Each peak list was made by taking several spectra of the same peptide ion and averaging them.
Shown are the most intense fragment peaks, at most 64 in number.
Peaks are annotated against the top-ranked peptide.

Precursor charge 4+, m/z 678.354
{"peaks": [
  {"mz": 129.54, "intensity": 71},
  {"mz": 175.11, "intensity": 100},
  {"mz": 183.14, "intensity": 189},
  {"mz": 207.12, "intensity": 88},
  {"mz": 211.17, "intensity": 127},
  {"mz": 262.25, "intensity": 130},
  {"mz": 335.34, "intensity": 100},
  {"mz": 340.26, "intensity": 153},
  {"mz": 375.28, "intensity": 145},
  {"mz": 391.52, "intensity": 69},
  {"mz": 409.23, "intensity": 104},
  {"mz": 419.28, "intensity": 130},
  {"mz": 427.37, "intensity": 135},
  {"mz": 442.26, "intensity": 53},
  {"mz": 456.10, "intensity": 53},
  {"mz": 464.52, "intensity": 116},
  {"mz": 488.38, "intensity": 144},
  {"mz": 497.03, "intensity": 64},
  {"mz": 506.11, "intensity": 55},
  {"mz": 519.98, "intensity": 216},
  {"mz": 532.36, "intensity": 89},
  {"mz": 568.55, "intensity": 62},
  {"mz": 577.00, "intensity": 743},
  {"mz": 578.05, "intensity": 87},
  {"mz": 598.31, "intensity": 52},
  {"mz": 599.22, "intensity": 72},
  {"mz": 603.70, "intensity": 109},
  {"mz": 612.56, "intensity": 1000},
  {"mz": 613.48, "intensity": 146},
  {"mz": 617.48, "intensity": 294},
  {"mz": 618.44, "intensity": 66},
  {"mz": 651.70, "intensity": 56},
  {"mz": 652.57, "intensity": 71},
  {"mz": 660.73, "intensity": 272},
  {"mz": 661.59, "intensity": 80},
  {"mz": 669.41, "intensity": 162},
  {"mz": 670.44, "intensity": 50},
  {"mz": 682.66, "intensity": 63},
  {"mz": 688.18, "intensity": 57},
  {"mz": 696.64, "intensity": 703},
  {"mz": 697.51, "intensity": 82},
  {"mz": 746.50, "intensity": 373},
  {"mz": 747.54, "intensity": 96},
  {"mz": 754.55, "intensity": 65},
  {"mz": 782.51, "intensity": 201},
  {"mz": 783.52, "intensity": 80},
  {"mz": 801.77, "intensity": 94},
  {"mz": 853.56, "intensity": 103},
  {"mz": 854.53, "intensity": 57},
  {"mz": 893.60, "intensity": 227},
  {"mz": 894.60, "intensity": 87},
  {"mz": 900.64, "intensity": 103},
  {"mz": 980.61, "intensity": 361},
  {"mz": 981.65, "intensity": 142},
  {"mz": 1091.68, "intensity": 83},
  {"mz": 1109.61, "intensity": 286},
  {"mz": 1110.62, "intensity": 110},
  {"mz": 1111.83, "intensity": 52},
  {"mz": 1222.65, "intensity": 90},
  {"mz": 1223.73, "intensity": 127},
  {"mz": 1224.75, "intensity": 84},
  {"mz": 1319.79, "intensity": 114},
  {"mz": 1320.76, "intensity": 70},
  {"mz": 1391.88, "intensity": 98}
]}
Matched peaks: y1 at 175.11; y2 at 262.25; y3 at 375.28; y4 at 488.38; y5 at 617.48; y6 at 746.50; y7 at 893.60; y8 at 980.61; y9 at 1109.61; y10 at 1222.65; y11 at 1319.79; b3 at 419.28; b4 at 532.36; b5 at 669.41; b5^2+ at 335.34; b6 at 782.51; b7 at 853.56; b7^2+ at 427.37; b8^2+ at 456.10; b9^2+ at 519.98; b10^2+ at 577.00; b11 at 1223.73; b11^2+ at 612.56; b13 at 1391.88; b13^2+ at 696.64; b14^3+ at 497.03; b15^2+ at 801.77; y9-H2O at 1091.68; b17-H2O^2+ at 900.64; a6 at 754.55; y11^2+ or b12^2+ at 660.73; y5 isotope at 618.44; b5 isotope at 670.44; y6 isotope at 747.54; b6 isotope at 783.52; b7 isotope at 854.53; y7 isotope at 894.60; y8 isotope at 981.65; y9 isotope at 1110.62; b11 isotope at 1224.75
Top candidate: RFDIHIAGQNAPAPLESFEELISR, 99%
Molecular formula: C121H188N34O37
Theoretical neutral mass: 2709.3875 Da
Bonds covered: 20 of 23
Stretches of unproven order: R1-D3, P12-A13

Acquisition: The sample was obtained from Zea mays. The spectra were recorded with HCD fragmentation. MS2 resolution: low (0.5 m/z tolerance).